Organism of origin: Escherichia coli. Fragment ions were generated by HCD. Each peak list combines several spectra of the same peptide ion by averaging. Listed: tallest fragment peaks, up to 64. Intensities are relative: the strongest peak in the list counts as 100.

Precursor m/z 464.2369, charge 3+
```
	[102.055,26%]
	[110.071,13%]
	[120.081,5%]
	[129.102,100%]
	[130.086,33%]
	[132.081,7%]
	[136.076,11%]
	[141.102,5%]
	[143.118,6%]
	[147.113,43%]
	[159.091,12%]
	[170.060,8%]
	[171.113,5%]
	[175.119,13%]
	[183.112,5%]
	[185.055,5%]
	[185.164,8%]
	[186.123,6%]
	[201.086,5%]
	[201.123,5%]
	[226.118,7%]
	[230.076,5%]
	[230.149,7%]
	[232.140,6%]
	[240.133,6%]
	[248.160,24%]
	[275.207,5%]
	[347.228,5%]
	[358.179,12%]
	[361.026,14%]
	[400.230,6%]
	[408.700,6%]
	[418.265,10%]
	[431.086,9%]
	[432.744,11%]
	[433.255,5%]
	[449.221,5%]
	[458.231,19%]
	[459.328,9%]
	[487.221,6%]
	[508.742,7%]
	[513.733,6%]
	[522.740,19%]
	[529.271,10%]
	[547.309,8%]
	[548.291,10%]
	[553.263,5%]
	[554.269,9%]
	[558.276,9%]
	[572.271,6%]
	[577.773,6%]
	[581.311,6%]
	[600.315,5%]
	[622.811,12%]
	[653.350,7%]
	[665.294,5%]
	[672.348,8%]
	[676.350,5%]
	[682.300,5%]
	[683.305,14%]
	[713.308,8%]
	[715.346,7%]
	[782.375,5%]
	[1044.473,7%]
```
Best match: WRKEDEEAVTK
ID confidence: firm
Other contenders: none
Modified residues: none
Elemental formula: C60H95N17O21
Calculated monoisotopic mass: 1389.6888 Da
Share of listed intensity explained: 54%
Backbone bonds with an ion: 6 of 10
Taxon: Escherichia coli
Order taken from the database: W1-D5
Fragment assignments:
102.055 → immonium E
129.102 → y1-H2O
130.086 → y1-NH3
147.113 → y1
159.091 → immonium W
201.123 → y4-NH3²⁺
230.149 → y2-H2O
248.160 → y2
347.228 → y3
358.179 → b5²⁺
418.265 → y4
458.231 → p-H2O³⁺
487.221 → b7²⁺
513.733 → b8-H2O²⁺
522.740 → b8²⁺
529.271 → internal RKED
547.309 → y5
572.271 → b9²⁺
676.350 → y6
715.346 → b5
1044.473 → b8